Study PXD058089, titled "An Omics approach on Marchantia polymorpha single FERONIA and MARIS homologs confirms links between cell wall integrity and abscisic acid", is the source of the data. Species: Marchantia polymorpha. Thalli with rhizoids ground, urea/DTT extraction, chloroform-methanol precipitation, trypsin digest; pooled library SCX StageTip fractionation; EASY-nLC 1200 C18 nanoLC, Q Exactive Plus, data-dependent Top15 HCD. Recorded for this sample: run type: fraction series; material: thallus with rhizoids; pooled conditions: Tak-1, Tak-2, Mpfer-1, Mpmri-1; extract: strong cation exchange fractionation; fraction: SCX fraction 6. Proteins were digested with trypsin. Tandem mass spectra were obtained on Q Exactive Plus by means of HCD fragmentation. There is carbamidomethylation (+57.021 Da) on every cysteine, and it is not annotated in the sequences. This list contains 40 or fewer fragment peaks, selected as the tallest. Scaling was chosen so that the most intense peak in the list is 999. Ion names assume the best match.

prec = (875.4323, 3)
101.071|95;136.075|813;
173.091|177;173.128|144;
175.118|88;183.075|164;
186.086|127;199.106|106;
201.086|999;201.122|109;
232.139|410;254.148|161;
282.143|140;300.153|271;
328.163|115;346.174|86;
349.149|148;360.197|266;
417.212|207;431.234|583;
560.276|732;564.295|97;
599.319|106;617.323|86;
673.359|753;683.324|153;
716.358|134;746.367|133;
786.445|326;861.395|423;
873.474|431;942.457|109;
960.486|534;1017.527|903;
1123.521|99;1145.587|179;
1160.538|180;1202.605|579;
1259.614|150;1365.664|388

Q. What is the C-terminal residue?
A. Arginine [R].

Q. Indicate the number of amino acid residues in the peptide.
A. Peptide length = 25 residues.

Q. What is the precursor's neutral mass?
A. That works out to 2623.275 Da: (m/z − 1.00728) × 3.

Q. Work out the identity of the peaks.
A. 175.118 = y1 +R; 232.139 = y2 +G; 360.197 = y3 +Q; 431.234 = y4 +A; 560.276 = y5 +E; 673.359 = y6 +L; 786.445 = y7 +L; 873.474 = y8 +S; 1017.527 = y10 +GS; 1145.587 = y11 +Q; 1202.605 = y12 +G; 1365.664 = y13 +Y; 201.086 = b2 +EA; 300.153 = b3 +V; 716.358 = b7; 1160.538 = b11; 1259.614 = b12 +V; 564.295 = y11-H2O²⁺; 183.075 = b2-H2O; 282.143 = b3-H2O; 173.091 = a2; 173.128 = internal SL-CO; 186.086 = internal GQ; 199.106 = internal PT; 201.122 = internal SL; 328.163 = internal PTF-H2O; 346.174 = internal PTF; 349.149 = internal YGQ; 417.212 = internal PTFA; 617.323 = internal PTFASL; 101.071 = Imm-Q; 136.075 = Imm-Y

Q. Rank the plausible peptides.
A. EAVPTFASLEDVYGQGSSLLEAQGR
Reliability: 99%

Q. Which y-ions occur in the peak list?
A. y1, y2, y3, y4, y5, y6, y7, y8, y10, y11, y12 and y13.

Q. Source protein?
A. Galactokinase (AXG93_2062s1390, A0A176VDW8), residues 115 to 139; number of other genes with the same peptide: 1.

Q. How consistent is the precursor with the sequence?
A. Computed m/z 875.4328, giving -0.6 ppm error.